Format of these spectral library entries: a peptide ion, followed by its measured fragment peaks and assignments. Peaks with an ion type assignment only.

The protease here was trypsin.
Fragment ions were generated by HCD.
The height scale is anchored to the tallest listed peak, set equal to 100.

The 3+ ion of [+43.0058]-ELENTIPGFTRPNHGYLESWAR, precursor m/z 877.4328
102.055 5 imm E
110.071 4 imm H
120.081 2 imm F
136.076 3 imm Y
145.061 3 a1+
159.092 1 imm W
173.056 14 b1+
175.119 5 y1+
197.129 1 internal TI-H2O
198.088 2 internal NT-H2O
215.139 3 internal TI
216.098 4 internal NT
243.134 5 internal LE
244.093 2 internal EN
286.140 8 b2+
327.130 4 internal ENT-H2O
345.140 2 internal ENT
357.177 2 internal LEN
415.182 4 b3+
458.225 1 internal LENT
519.268 3 y4+
559.300 2 internal PGFTR
612.262 10 b5-H2O+
630.268 4 b5+
725.351 1 b6-H2O+
793.898 1 y13++
895.940 3 y15++
935.954 12 y16-NH3++
944.466 100 y16++
981.479 2 y8+
992.498 1 y17-NH3++
1001.009 12 y17++
1051.532 9 y18++
1099.550 2 y19-H2O++
1100.043 4 y19-H2O++ isotope
1108.554 14 y19++
1164.070 1 y20-H2O++
1164.567 3 y20-NH3++
1173.075 7 y20++
1229.621 2 y21++
1329.634 4 y11+
Posterior probability: 0.90

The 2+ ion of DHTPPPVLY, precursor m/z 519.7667
110.071 19 imm H
136.076 42 imm Y
182.081 56 y1+
225.098 2 a2+
253.093 9 b2+
274.627 25 b5++
292.165 3 internal PPP
294.181 11 internal PPV
295.165 25 y2+
310.212 2 internal PVL
323.154 9 b6++
336.130 3 b3-H2O+
354.141 10 b3+
391.234 100 internal PPPV
407.266 4 internal PPVL
451.193 7 b4+
504.319 15 internal PPPVL
530.235 6 b5-H2O+
548.247 33 b5+
716.375 3 a7+
726.357 21 b7-H2O+
744.368 20 b7+
839.435 5 b8-H2O+
857.452 2 b8+
Posterior probability: 0.99

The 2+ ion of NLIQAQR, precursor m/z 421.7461
101.071 4 imm Q
112.087 2 imm R-NH3
158.093 3 y1-NH3+
175.119 17 y1+
200.104 4 internal QA
200.140 100 a2+
228.135 21 b2+
242.151 4 internal IQ
286.151 7 y2-NH3+
303.178 5 y2+
323.209 4 b3-H2O+
341.219 7 b3+
357.188 7 y3-NH3+
374.215 20 y3+
484.264 10 y4-H2O+
485.248 14 y4-NH3+
502.274 60 y4+
598.333 3 y5-NH3+
615.358 91 y5+
728.443 3 y6+
Posterior probability: 0.99

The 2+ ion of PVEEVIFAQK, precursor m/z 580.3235
101.071 8 imm Q
102.055 5 imm E
120.081 21 imm F
129.102 19 y1-H2O+
130.086 10 y1-NH3+
147.113 14 y1+
169.134 100 a2+
185.165 2 internal VI-CO
197.129 31 b2+
200.103 3 internal AQ
201.124 9 internal VE-CO
213.160 2 internal VI
219.113 3 internal FA
229.119 6 internal VE
257.161 9 y2-H2O+
258.145 12 y2-NH3+
259.092 6 internal EE
261.160 3 internal IF
275.171 8 y2+
326.171 14 b3+
332.197 2 internal IFA
340.152 2 internal VEE-H2O
342.202 3 internal EVI
346.209 16 y3+
347.171 4 internal FAQ
358.161 13 internal VEE
427.218 3 a4+
431.263 2 internal VIFA
455.214 15 b4+
457.230 4 internal VEEV
471.245 6 internal EEVI
476.251 2 y4-NH3+
493.277 23 y4+
526.287 2 a5+
554.283 13 b5+
589.337 2 y5-NH3+
606.361 16 y5+
639.370 2 a6+
667.367 8 b6+
705.428 11 y6+
814.433 2 b7+
816.461 2 y7-H2O+
834.473 13 y7+
945.506 5 y8-H2O+
946.491 3 y8-NH3+
963.516 36 y8+
1062.583 17 y9+
Posterior probability: 0.99

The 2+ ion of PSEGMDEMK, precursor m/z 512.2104
102.055 21 imm E
104.053 21 imm M
129.102 33 y1-H2O+
130.086 23 y1-NH3+
147.113 36 y1+
157.097 41 a2+
167.082 14 b2-H2O+
185.092 25 b2+
187.072 3 internal EG
189.087 4 internal SE-CO
199.072 4 internal SE-H2O
217.082 6 internal SE
245.077 14 internal DE
260.143 3 y2-H2O+
274.104 9 internal SEG
278.153 29 y2+
296.124 10 b3-H2O+
304.096 6 internal GMD
314.135 4 b3+
371.155 5 b4+
376.117 7 internal MDE
389.185 13 y3-H2O+
405.145 4 internal SEGM
407.196 10 y3+
433.138 10 internal EGMD
522.223 13 y4+
599.213 3 b6-H2O+
617.225 11 b6+
653.263 5 y5+
710.286 36 y6+
728.260 3 b7-H2O+
746.266 4 b7+
821.317 10 y7-H2O+
839.327 28 y7+
908.351 6 y8-H2O+
926.360 100 y8+
Posterior probability: 0.99